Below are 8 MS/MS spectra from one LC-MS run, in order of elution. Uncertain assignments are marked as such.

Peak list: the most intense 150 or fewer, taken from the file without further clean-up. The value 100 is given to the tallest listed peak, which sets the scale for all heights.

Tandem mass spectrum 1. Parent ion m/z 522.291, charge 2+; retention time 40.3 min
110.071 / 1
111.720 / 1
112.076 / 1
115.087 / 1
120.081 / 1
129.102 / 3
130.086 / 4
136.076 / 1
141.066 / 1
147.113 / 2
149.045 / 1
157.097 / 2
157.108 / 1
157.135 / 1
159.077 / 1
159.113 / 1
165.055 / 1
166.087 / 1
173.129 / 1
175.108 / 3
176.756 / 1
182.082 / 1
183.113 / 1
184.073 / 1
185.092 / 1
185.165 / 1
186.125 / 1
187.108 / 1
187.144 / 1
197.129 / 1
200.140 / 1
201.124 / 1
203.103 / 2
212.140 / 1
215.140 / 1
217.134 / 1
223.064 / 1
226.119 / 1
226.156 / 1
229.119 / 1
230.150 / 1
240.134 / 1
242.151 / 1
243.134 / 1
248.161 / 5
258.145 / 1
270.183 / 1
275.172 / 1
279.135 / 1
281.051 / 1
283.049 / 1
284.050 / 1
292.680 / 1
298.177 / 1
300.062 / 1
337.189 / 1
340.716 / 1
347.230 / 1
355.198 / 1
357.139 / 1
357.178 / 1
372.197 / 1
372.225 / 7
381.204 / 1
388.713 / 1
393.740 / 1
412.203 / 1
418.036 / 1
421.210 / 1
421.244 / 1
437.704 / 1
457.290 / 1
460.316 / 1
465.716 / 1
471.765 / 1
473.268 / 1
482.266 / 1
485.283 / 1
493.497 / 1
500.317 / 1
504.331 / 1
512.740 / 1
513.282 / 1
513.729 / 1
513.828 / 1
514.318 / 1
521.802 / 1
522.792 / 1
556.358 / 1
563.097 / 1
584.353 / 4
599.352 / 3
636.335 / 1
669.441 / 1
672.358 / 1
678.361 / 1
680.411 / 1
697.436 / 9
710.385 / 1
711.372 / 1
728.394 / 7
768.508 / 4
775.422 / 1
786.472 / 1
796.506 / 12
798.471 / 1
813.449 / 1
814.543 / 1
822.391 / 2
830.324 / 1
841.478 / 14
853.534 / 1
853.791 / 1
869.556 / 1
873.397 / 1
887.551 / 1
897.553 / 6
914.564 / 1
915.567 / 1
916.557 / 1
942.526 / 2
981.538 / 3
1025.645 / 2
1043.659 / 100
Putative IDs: unidentified
Observed mass: 1042.567 Da
A peptide near this m/z would explain some peaks: RSQLVLVTK/2 at m/z 522.33, with 147.113: y1 | 248.161: y2 | 347.230: y3 | 372.197: b3 | 460.316: y4 | 485.283: b4 | 584.353: b5 | 697.436: b6 | 796.506: b7 | 887.551: y8 | 897.553: b8

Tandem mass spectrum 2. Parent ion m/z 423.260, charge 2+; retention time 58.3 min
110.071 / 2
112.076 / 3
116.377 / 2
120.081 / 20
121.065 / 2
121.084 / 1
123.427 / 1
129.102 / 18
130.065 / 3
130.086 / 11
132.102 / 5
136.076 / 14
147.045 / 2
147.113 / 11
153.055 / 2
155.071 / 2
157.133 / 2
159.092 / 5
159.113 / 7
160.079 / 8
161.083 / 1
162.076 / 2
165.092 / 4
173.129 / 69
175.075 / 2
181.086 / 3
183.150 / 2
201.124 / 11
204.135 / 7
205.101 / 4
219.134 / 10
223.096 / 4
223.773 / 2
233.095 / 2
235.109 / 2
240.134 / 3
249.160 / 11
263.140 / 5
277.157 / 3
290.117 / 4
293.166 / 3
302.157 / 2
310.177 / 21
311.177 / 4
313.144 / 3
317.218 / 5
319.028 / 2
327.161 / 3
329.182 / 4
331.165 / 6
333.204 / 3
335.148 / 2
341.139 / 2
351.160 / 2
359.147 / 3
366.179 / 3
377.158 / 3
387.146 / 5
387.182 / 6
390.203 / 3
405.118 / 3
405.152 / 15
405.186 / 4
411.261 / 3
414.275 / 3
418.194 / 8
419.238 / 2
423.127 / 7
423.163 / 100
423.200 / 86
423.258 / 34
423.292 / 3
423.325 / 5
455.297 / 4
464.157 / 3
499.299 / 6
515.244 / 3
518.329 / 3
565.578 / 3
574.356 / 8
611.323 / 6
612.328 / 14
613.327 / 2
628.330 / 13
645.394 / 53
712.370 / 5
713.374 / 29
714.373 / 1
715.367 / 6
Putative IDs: no peptide assigned
Observed mass: 844.505 Da

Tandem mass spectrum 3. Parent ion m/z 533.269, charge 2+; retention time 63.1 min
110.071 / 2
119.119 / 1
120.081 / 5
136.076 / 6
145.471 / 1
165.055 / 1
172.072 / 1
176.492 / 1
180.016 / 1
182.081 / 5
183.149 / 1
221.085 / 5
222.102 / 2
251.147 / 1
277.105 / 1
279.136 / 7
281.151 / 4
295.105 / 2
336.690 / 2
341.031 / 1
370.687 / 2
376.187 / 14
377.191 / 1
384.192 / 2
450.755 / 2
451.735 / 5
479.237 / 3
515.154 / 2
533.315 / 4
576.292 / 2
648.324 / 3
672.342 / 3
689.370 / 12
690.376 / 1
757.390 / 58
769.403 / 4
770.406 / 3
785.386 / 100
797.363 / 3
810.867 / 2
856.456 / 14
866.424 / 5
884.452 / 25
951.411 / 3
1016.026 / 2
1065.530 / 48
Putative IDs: none found
Observed mass: 1064.523 Da

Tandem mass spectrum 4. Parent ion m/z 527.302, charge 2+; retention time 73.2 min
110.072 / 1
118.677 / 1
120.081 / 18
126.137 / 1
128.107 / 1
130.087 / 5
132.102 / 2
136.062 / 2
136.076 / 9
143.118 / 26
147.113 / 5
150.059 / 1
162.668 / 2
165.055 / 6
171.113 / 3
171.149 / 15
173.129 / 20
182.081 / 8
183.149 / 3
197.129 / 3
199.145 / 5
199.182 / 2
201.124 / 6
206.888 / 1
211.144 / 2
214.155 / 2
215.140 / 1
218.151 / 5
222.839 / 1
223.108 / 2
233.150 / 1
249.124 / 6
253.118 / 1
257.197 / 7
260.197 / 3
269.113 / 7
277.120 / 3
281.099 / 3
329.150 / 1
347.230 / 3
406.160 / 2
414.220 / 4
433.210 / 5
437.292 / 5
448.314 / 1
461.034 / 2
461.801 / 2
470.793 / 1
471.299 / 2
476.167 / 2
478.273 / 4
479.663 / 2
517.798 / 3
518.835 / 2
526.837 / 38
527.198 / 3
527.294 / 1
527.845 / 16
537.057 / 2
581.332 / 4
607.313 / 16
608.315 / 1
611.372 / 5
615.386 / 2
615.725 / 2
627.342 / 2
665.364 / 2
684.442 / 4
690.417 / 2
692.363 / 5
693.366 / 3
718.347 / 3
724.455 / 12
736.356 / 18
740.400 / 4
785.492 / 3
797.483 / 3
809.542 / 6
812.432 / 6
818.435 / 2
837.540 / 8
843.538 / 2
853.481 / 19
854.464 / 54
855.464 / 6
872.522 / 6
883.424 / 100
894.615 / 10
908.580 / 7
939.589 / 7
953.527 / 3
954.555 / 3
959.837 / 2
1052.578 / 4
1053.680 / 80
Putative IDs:
* SIIRLTTSY | 0.75
* none of these | 0.25
Observed mass: 1052.589 Da
What each peak is: 173.129: a2 | 853.481: y7 | 136.076: immonium Y | 182.081: y1 | 269.113: y2 | 872.522: b8 | 201.124: b2 | 740.400: y6 | 684.442: b6 | 785.492: b7

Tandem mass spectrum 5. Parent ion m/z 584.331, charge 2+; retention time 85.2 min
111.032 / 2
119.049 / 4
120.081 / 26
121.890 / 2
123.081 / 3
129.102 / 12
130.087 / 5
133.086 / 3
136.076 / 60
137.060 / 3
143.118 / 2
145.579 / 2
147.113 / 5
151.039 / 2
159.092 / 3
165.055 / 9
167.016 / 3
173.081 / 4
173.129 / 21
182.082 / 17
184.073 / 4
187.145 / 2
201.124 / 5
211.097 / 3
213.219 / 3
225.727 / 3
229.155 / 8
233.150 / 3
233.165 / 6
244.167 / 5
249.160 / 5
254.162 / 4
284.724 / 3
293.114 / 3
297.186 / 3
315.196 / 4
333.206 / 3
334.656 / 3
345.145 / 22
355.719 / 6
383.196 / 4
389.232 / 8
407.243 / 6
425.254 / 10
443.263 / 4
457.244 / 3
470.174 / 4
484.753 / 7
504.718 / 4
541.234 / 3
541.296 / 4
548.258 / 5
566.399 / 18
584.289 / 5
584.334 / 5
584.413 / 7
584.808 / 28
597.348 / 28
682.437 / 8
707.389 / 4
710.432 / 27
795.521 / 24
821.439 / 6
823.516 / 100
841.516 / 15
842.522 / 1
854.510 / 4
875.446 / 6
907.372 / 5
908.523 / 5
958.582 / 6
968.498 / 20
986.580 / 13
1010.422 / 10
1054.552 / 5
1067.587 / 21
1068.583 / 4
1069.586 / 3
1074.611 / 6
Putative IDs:
* RVINNLLYY | 0.80
* none of these | 0.20
Observed mass: 1166.647 Da
What each peak is: 823.516: b7 | 136.076: immonium Y | 597.348: b5 | 710.432: b6 | 795.521: a7 | 345.145: y2 | 182.082: y1 | 986.580: b8 | 682.437: a6 | 355.719: b6(2+) | 958.582: a8 | 584.334: prec(2+) | 233.150: b4-H2O(2+)
Further peaks fit a co-eluting peptide: SLFNHIYFK/2 at m/z 584.81, with 147.113: y1 | 201.124: b2 | 457.244: y3 | 707.389: y5 | 875.446: b7 | 968.498: y7

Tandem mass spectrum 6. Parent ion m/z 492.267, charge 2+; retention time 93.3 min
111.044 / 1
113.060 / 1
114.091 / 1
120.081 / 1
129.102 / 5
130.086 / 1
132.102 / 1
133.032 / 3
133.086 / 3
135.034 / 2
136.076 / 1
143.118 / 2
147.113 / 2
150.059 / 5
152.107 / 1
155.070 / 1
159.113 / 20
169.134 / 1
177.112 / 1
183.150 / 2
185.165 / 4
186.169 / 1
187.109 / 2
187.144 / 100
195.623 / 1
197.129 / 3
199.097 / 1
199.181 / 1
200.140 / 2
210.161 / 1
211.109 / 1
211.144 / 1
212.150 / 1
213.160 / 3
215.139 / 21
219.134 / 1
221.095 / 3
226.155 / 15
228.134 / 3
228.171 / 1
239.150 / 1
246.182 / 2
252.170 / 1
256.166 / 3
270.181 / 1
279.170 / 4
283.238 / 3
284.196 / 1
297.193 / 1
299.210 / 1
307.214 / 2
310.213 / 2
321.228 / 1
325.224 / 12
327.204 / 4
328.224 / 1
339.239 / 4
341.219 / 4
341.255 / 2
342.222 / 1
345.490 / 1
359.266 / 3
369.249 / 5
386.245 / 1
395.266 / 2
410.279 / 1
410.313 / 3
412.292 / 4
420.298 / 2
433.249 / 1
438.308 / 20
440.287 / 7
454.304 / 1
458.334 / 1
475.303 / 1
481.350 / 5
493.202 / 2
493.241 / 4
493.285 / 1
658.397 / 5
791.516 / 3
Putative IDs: not identified
Observed mass: 982.519 Da

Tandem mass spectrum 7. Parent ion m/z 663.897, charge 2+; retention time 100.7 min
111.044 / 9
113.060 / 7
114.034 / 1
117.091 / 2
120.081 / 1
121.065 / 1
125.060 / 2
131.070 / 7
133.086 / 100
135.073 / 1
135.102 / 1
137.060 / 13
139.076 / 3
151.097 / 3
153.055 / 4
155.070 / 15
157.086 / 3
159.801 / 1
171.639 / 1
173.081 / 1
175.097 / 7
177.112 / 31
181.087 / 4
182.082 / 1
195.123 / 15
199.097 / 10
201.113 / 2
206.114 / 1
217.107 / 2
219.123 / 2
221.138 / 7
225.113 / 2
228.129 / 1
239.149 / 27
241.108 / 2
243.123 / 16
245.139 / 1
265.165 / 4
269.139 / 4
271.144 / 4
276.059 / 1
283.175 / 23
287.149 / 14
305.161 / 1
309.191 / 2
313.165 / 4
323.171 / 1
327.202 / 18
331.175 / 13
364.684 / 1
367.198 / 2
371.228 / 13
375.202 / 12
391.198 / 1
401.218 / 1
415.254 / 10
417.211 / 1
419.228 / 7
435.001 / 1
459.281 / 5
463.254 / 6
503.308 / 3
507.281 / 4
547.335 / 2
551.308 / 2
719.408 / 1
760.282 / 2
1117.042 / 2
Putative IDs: not identified
Observed mass: 1325.779 Da

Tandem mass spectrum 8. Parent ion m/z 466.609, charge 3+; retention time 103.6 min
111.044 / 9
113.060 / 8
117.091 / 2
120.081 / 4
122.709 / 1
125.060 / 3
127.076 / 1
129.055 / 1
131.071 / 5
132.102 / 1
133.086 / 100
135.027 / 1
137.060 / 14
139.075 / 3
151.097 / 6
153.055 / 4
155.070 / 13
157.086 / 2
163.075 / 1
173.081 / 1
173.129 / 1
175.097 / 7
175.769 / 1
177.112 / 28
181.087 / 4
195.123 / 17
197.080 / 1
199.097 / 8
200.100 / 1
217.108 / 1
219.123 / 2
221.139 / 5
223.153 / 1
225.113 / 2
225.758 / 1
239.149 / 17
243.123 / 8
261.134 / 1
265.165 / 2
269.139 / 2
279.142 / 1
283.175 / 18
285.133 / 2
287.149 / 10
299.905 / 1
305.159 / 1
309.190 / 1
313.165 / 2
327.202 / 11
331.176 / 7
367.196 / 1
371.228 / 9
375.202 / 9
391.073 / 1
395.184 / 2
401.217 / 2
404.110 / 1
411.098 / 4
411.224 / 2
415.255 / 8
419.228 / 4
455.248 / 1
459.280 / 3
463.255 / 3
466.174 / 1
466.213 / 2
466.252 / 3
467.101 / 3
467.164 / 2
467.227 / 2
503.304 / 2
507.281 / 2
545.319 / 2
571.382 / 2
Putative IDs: none found
Observed mass: 1396.805 Da

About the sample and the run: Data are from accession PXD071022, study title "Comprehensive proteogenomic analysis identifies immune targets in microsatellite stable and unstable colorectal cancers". Sample origin: Homo sapiens. Peptides analyzed as is, no protease digest. Instrument used: Orbitrap Ascend.